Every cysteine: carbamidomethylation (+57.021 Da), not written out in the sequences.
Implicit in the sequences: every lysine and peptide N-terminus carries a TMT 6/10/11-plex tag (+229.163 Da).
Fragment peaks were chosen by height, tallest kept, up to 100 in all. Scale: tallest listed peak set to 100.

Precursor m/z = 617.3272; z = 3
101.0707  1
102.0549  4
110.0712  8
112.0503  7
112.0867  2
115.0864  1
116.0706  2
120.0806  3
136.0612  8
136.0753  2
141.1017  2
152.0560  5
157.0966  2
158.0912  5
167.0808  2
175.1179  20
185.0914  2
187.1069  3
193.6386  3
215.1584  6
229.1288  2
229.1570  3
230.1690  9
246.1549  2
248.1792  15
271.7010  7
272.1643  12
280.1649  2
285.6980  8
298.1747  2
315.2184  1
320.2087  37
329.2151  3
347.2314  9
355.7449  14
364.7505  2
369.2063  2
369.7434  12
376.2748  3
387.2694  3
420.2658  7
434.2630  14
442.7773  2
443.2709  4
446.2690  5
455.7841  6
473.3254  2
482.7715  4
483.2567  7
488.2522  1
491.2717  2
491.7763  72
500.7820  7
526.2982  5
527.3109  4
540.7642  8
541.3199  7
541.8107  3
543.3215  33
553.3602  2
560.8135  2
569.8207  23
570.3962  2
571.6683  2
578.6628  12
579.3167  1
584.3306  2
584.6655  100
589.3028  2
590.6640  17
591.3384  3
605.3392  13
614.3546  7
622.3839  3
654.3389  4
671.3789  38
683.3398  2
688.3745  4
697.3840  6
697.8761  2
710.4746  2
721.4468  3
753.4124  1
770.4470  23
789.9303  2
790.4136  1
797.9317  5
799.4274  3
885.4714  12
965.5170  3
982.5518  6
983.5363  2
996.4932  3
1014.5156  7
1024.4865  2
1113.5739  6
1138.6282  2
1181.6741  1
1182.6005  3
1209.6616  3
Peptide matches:
- RALS[+79.9663]VEDVGAPSLAR (99%)
Mods: phosphorylation on S4
Chemical formula: C73[13C]4H134N22[15N]O27P
Mass error: -3.5 ppm
Organism: Homo sapiens
Neutral mass: 1848.960 Da
Order not fixed by the main ion series: S12-L13
Assigned peaks: 102.05 E immonium, 112.09 R-NH3 immonium, 157.10 internal-VG, 158.09 y(1)-NH3, 167.08 internal-PS-H2O, 175.12 y(1), 185.09 internal-PS, 193.64 b(1)²⁺, 229.13 y(2)-NH3, 229.16 b(2)²⁺, 230.17 tag ion, 246.15 y(2), 272.16 y(5)²⁺, 280.16 internal-PSL-H2O, 285.70 b(3)²⁺, 298.17 internal-PSL, 320.21 b(4)-H3PO4²⁺, 369.21 internal-APSL, 369.74 b(5)-H3PO4²⁺, 434.26 b(6)-H3PO4²⁺, 446.27 y(4), 483.26 b(6)²⁺, 491.78 b(7)-H3PO4²⁺, 526.30 y(5)-NH3, 540.76 b(7)²⁺, 543.32 y(5), 553.36 b(3)-NH3, 569.82 b(9)-H3PO4²⁺, 570.40 b(3), 584.67 parent-H3PO4³⁺, 605.34 b(10)-H3PO4²⁺, 614.35 y(6), 671.38 y(7), 697.38 b(12)-H3PO4²⁺, 697.88 b(12)-H3PO4²⁺ M+1, 753.41 y(8)-NH3, 770.45 y(8), 885.47 y(9), 982.55 b(7)-H3PO4, 996.49 y(10)-H2O, 1014.52 y(10), 1113.57 y(11), 1138.63 b(9)-H3PO4, 1182.60 y(12)-H3PO4, 1209.66 b(10)-H3PO4

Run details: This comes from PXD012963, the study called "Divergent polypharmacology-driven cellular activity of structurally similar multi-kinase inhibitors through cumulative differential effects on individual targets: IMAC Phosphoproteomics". organism=Homo sapiens. Instrument of acquisition: Q Exactive.